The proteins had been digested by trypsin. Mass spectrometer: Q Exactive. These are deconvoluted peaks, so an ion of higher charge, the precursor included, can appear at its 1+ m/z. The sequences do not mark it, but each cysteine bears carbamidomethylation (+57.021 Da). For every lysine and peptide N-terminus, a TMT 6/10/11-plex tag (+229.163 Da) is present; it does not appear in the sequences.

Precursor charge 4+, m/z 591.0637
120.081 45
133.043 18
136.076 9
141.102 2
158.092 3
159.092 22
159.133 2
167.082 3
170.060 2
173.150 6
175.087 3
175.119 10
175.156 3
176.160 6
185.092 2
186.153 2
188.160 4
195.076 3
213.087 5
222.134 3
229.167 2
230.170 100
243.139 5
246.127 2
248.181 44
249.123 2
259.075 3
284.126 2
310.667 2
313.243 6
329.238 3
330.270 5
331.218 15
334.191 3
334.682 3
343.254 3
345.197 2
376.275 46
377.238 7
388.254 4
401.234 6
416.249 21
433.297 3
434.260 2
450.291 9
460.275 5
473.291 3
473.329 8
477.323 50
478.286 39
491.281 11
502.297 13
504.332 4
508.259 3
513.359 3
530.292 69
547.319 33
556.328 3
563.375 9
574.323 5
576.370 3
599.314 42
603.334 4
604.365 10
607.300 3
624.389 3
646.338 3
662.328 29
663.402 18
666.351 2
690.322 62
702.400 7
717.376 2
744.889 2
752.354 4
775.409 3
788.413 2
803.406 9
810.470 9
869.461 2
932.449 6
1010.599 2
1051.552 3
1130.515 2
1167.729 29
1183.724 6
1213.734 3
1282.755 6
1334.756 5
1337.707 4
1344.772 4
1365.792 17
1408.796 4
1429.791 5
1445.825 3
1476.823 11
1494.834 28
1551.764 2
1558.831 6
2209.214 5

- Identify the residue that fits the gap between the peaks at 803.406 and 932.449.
  The observed gap, 129.043, agrees with the residue mass of glutamate (E), 129.043.

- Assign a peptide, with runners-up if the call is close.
  1) WNCIEM[+15.9949]DKFWTK (confidence 99%)

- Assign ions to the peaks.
  376.275 (y1); 477.323 (y2); 663.402 (y3); 810.470 (y4); 1167.729 (y5); 1282.755 (y6); 1429.791 (y7); 1558.831 (y8); 416.249 (b1); 530.292 (b2); 690.322 (b3); 803.406 (b4); 932.449 (b5); 1551.764 (b8); 1365.792 (y7-CH4SO); 1494.834 (y8-CH4SO); 1130.515 (b7-CH4SO); 388.254 (a1); 502.297 (a2); 662.328 (a3); 775.409 (a4); 473.291 (int DK); 120.081 (Imm-F); 133.043 (Imm-C(cam)); 159.092 (Imm-W); 230.170 (tag ion)